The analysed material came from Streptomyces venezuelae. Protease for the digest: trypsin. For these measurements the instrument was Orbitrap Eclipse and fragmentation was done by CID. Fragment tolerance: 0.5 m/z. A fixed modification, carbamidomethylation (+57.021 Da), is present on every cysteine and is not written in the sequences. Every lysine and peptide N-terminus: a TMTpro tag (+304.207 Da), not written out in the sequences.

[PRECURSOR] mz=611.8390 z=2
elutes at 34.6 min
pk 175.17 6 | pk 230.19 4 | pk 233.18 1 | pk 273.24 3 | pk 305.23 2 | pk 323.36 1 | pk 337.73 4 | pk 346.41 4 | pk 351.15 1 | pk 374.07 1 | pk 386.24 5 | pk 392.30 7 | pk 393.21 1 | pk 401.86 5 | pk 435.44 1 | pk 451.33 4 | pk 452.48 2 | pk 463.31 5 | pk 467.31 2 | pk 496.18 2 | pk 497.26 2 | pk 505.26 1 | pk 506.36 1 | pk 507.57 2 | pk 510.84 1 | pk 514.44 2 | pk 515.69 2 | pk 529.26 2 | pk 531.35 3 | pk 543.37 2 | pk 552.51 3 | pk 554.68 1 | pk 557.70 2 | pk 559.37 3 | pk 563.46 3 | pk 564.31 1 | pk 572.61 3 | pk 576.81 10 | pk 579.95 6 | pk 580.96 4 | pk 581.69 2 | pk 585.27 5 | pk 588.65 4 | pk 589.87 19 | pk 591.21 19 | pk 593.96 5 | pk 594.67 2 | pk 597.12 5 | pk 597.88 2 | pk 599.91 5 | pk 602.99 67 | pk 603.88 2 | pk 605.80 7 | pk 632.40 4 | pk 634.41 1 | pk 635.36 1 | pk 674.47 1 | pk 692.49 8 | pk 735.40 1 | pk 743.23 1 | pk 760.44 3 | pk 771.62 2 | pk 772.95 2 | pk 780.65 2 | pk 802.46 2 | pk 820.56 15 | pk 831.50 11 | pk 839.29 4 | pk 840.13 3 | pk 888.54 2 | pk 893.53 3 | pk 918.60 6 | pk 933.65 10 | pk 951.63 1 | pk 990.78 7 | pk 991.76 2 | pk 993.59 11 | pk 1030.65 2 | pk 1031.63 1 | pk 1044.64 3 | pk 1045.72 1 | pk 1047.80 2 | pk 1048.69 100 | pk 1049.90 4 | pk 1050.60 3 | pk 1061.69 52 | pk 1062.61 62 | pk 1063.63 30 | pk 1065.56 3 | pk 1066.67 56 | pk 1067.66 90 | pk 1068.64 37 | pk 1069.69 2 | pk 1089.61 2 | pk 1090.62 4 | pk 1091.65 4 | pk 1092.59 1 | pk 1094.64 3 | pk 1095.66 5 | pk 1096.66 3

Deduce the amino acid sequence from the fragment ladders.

The precursor ion at m/z 611.8390 carries charge 2+, so its neutral mass is 1221.663 Da.

y series, C-terminal end first, starting from the mass of water plus a proton (19.018):
y1 175.17: +156.15 = R
y(n) 531.35: +356.18 = a gap (residues unknown)
y(n) 632.40: +101.05 = T
y(n) 760.44: +128.04 = Q
y(n) 831.50: +71.06 = A
The whole peptide (MH+) lies 391.17 above the last y ion, matching S with the terminal +304.21

With a proton (1.007) as the starting point, the b ladder from the N-terminus reads:
b1 392.30: +391.29 = S with the terminal +304.21
b2 463.31: +71.01 = A
b4 692.49: +229.18 = a gap, perhaps D + N, or Q + T
b5 820.56: +128.07 = Q
b6 933.65: +113.09 = L/I
b7 1048.69: +115.04 = D
End of the b ladder to MH+ - H2O: 155.97 = R

SAQTQLDR matches; calculated mass 1221.664 Da. The ladders do not distinguish L from I.

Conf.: confident, 99%
Fragment assignments: {"175.17": "y1", "273.24": "y2-NH3", "386.24": "y3-NH3", "392.30": "b1", "393.21": "b1 isotope", "463.31": "b2", "531.35": "y4", "563.46": "a3", "602.99": "prec-H2O++", "632.40": "y5", "692.49": "b4", "760.44": "y6", "802.46": "b5-H2O", "820.56": "b5", "831.50": "y7", "933.65": "b6", "1048.69": "b7"}